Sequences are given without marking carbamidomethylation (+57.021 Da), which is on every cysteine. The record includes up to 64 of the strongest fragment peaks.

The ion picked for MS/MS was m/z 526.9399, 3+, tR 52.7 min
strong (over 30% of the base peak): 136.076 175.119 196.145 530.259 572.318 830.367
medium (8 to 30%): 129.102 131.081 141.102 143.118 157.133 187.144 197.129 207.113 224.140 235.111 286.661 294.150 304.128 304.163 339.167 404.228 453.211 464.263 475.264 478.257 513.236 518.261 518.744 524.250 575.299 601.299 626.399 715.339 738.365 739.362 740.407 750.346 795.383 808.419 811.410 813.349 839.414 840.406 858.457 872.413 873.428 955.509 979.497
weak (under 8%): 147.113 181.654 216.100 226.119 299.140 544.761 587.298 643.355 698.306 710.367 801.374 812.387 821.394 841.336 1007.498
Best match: RPFSSYTPAPATAGR
Conf.: firm, 99%
Could also be: none
Formula: C70H107N21O21
Monoisotopic mass: 1577.7950 Da
Share of listed intensity explained: 28%
Bonds covered: 8 of 14
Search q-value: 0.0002
Neutral mass: 1577.798 Da
Residues whose order the peaks leave open: R1-S5, T12-G14
Matched peaks: [(175.119, "y1"), (404.228, "y4"), (475.264, "y5"), (572.318, "y6"), (286.661, "y6(2+)"), (643.355, "y7"), (740.407, "y8"), (575.299, "b5"), (738.365, "b6"), (839.414, "b7"), (1007.498, "b9"), (821.394, "b7-H2O"), (710.367, "a6"), (811.410, "a7"), (136.076, "imm Y")]

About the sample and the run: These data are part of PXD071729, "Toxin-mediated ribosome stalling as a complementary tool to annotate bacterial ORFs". Sample from Mycobacterium tuberculosis H37Rv. Cleaved with trypsin. Mass spectrometer used: Orbitrap Eclipse.